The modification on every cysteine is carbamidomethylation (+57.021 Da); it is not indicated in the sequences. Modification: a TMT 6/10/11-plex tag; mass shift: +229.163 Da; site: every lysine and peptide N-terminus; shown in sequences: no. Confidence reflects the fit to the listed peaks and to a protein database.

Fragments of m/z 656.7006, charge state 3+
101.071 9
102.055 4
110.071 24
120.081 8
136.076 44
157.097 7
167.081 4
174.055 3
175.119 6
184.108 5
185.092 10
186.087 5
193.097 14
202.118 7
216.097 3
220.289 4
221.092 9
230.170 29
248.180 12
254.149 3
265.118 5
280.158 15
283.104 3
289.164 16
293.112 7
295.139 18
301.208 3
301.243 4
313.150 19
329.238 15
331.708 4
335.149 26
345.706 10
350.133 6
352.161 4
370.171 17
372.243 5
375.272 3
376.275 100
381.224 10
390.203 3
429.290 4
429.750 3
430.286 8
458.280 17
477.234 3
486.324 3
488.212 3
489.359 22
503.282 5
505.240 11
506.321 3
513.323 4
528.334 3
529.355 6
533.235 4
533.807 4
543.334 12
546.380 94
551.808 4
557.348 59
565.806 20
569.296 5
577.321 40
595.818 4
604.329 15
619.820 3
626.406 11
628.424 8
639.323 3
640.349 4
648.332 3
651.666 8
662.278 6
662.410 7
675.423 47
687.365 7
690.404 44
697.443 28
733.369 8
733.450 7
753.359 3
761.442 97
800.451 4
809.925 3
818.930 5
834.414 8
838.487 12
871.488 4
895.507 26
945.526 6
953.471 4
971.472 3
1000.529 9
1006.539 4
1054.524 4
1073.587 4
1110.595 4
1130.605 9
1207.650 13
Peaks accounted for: 376.275 (y1 +K) | 489.359 (y2 +I) | 546.380 (y3 +G) | 675.423 (y4 +E) | 838.487 (y5 +Y) | 895.507 (y6 +G) | 1110.595 (y8 +SQ) | 1207.650 (y9 +P) | 604.329 (y9²⁺) | 329.238 (b1 +V) | 430.286 (b2 +T) | 577.321 (b3 +M(+15.99)) | 690.404 (b4 +L) | 761.442 (b5 +A) | 945.526 (b7 +PS) | 1073.587 (b8 +Q) | 1130.605 (b9 +G) | 529.355 (y3-NH3) | 1006.539 (y7-NH3) | 503.282 (y7-H2O²⁺) | 595.818 (y9-NH3²⁺) | 513.323 (b3-CH4SO) | 626.406 (b4-CH4SO) | 697.443 (b5-CH4SO) | 301.243 (a1) | 662.410 (a4) | 733.450 (a5) | 157.097 (PS-CO internal) | 167.081 (PS-H2O internal) | 185.092 (PS internal) | 186.087 (QG internal) | 193.097 (GY-CO internal) | 216.097 (SQ internal) | 221.092 (GY internal) | 265.118 (YE-CO internal) | 293.112 (YE internal) | 295.139 (PSQ-H2O internal) | 313.150 (PSQ internal) | 350.133 (GYE internal) | 370.171 (PSQG internal) | 533.235 (PSQGY internal) | 662.278 (PSQGYE internal) | 101.071 (imm. Q) | 102.055 (imm. E) | 136.076 (imm. Y) | 230.170 (tag ion)
Candidate: VTM(+15.99)LAPSQGYEGIK
Estimated confidence: firm, 99%
Mods: oxidation on M3 | Chemical formula: C82[13C]8H148N18[15N]2O26S | Calculated monoisotopic mass: 1967.0803 Da | Precursor mass error: -0.2 ppm | Share of listed intensity explained: 67% | Cleavages seen: 13 of 13 | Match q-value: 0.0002 | From protein: Fumarate hydratase (DQK91_19500, A0A6M4XCU9) | Observed mass: 1967.080 Da | Order taken from the database: none

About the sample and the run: The sample was sourced from Oceanidesulfovibrio marinus. Recorded for this sample: run type: fraction series; strain: CS1; material: cells. Cleaved with trypsin. Spectra from Q Exactive Plus, fragmentation method HCD.